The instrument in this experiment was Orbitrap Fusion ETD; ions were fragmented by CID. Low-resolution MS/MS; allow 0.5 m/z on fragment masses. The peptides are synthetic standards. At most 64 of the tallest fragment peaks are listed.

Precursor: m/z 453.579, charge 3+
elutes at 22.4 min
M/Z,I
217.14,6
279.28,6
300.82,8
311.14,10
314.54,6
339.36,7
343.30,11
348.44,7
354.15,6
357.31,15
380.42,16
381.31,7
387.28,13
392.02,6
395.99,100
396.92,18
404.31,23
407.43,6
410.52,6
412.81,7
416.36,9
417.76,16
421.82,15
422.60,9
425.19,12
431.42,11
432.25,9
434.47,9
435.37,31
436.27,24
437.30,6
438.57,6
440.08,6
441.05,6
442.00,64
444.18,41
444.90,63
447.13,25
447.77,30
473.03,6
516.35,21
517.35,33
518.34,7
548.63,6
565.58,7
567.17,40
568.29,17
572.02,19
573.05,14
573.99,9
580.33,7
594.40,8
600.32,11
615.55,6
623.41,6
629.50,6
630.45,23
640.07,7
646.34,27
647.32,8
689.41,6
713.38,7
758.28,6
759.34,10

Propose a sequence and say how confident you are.
VKNEELEIQEK
ID confidence: high
Other candidates: none found

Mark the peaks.
300.82 b5++, 357.31 b6++, 380.42 y6++, 387.28 y3-NH3, 404.31 y3, 421.82 b7++, 444.90 y7++, 447.77 prec-H2O+++, 517.35 y4, 518.34 y4 M+1, 600.32 b5, 630.45 y10++, 646.34 y5, 647.32 y5 M+1, 713.38 b6, 759.34 y6

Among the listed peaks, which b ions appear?
b5, b6 and b7.

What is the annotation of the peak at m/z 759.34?
m/z 759.34 is identified as y6, representing the last 6 residues (LEIQEK), charge 1+.

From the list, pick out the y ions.
y3, y4, y5, y6, y7 and y10.